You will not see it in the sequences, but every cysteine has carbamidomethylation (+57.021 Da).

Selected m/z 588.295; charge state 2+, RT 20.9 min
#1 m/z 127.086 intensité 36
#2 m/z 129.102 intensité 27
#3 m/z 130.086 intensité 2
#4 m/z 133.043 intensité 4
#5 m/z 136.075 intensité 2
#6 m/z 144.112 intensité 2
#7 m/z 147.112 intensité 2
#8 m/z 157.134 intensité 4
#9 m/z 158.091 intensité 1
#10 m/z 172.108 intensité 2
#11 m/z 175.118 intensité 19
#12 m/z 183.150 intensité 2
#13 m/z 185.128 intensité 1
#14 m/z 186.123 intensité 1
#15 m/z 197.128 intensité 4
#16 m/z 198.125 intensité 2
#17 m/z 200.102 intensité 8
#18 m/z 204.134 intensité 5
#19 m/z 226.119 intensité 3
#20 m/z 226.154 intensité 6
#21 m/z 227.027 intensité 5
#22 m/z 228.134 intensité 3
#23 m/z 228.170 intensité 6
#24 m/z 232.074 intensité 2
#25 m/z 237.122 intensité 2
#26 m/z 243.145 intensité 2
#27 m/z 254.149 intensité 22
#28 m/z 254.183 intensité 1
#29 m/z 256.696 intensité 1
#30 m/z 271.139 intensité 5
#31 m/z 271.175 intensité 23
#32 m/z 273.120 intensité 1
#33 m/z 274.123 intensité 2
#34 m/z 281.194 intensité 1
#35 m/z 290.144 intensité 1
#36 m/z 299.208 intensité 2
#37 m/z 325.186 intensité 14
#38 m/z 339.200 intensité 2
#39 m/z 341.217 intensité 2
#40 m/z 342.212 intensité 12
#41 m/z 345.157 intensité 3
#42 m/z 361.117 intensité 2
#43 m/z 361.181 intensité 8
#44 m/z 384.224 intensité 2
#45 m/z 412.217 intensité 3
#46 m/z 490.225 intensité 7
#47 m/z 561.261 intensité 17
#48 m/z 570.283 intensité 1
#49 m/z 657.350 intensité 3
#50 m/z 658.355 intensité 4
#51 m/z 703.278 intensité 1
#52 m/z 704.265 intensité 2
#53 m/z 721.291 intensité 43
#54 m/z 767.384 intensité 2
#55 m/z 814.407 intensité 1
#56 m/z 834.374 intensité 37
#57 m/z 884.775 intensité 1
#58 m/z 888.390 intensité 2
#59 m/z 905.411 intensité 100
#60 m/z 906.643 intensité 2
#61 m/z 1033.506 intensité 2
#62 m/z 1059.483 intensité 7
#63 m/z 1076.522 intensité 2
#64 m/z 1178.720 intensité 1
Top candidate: VK(+43.01)ALCAEADR
Est. probability: 80%
Alternative assignments: (+43.01)-VKALCAEADR (10%)
Positional isomers that this scan does not fully resolve.
Species: Homo sapiens | Observed mass: 1174.575 Da
Peaks accounted for (top candidate):
#1 m/z 127.086 intensité 36 = ?
#2 m/z 129.102 intensité 27 = ?
#3 m/z 130.086 intensité 2 = ?
#4 m/z 133.043 intensité 4 = C(cam) immonium
#5 m/z 136.075 intensité 2 = ?
#6 m/z 144.112 intensité 2 = ?
#7 m/z 147.112 intensité 2 = ?
#8 m/z 157.134 intensité 4 = int. AL-CO
#9 m/z 158.091 intensité 1 = y1-NH3
#10 m/z 172.108 intensité 2 = ?
#11 m/z 175.118 intensité 19 = y1
#12 m/z 183.150 intensité 2 = ?
#13 m/z 185.128 intensité 1 = int. AL
#14 m/z 186.123 intensité 1 = ?
#15 m/z 197.128 intensité 4 = ?
#16 m/z 198.125 intensité 2 = ?
#17 m/z 200.102 intensité 8 = ?
#18 m/z 204.134 intensité 5 = ?
#19 m/z 226.119 intensité 3 = ?
#20 m/z 226.154 intensité 6 = ?
#21 m/z 227.027 intensité 5 = ?
#22 m/z 228.134 intensité 3 = ?
#23 m/z 228.170 intensité 6 = ?
#24 m/z 232.074 intensité 2 = int. CA
#25 m/z 237.122 intensité 2 = ?
#26 m/z 243.145 intensité 2 = int. K(+43.01)A
#27 m/z 254.149 intensité 22 = b2-NH3
#28 m/z 254.183 intensité 1 = ?
#29 m/z 256.696 intensité 1 = ?
#30 m/z 271.139 intensité 5 = ?
#31 m/z 271.175 intensité 23 = b2
#32 m/z 273.120 intensité 1 = y2-NH3
#33 m/z 274.123 intensité 2 = int. LC
#34 m/z 281.194 intensité 1 = ?
#35 m/z 290.144 intensité 1 = y2
#36 m/z 299.208 intensité 2 = ?
#37 m/z 325.186 intensité 14 = b3-NH3
#38 m/z 339.200 intensité 2 = ?
#39 m/z 341.217 intensité 2 = ?
#40 m/z 342.212 intensité 12 = b3
#41 m/z 345.157 intensité 3 = int. ALC
#42 m/z 361.117 intensité 2 = int. CAE
#43 m/z 361.181 intensité 8 = y3
#44 m/z 384.224 intensité 2 = ?
#45 m/z 412.217 intensité 3 = ?
#46 m/z 490.225 intensité 7 = y4
#47 m/z 561.261 intensité 17 = y5
#48 m/z 570.283 intensité 1 = ?
#49 m/z 657.350 intensité 3 = ?
#50 m/z 658.355 intensité 4 = ?
#51 m/z 703.278 intensité 1 = y6-H2O
#52 m/z 704.265 intensité 2 = y6-NH3
#53 m/z 721.291 intensité 43 = y6
#54 m/z 767.384 intensité 2 = ?
#55 m/z 814.407 intensité 1 = ?
#56 m/z 834.374 intensité 37 = y7
#57 m/z 884.775 intensité 1 = ?
#58 m/z 888.390 intensité 2 = y8-NH3
#59 m/z 905.411 intensité 100 = y8
#60 m/z 906.643 intensité 2 = ?
#61 m/z 1033.506 intensité 2 = ?
#62 m/z 1059.483 intensité 7 = y9-NH3
#63 m/z 1076.522 intensité 2 = ?
#64 m/z 1178.720 intensité 1 = ?

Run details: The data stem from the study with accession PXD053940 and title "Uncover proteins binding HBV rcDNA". The sample under study is from Homo sapiens. Sample details: strain: HepG2-NTCP-K7; material: cell extract; time: 5 min; extract: streptavidin bead pull-down, urea elution. Digestion was done with trypsin. The fragmentation method was HCD, and the measurements were made on Orbitrap Exploris 480.